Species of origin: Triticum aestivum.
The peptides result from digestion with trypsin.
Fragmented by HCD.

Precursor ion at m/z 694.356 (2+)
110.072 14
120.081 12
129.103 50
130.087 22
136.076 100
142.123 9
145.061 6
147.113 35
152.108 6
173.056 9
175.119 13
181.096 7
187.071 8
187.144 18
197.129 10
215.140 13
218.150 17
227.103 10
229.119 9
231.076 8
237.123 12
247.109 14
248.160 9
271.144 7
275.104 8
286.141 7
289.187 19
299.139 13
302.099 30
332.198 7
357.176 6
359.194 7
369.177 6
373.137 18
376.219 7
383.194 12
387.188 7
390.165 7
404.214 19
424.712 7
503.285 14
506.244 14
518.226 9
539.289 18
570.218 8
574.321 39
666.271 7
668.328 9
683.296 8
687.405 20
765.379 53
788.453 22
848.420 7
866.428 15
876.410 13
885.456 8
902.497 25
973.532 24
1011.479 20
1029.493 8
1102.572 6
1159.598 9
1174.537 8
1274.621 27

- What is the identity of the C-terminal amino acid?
  Lysine, symbol K.

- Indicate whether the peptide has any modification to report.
  Yes. On the peptide: deamidation on N2.

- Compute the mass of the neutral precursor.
  1386.697 Da, which is the difference m/z − 1.00728 multiplied by 2.

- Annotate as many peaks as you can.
  129.103  y1-H2O+
130.087  y1-NH3+
147.113  y1+
218.150  y2+
229.119  b2+
286.141  b3+
289.187  y3+
302.099  int(N[Deamidated]GE)
357.176  int(AVDA)
373.137  int(N[Deamidated]GEA)
387.188  y4-NH3+
404.214  y4+
503.285  y5+
574.321  y6+
683.296  b7-H2O+
687.405  y7+
788.453  y8+
902.497  y9+
973.532  y10+
1102.572  y11+
1159.598  y12+
1274.621  y13+

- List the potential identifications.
  #1 IN[Deamidated]GEANTIAVDAAK - 0.99

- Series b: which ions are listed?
  b2 and b3.

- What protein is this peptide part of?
  NAD(P)-binding domain-containing protein (LOC123045364, A0A3B6C6W4), residues 160 to 173; number of other genes with the same peptide: 2.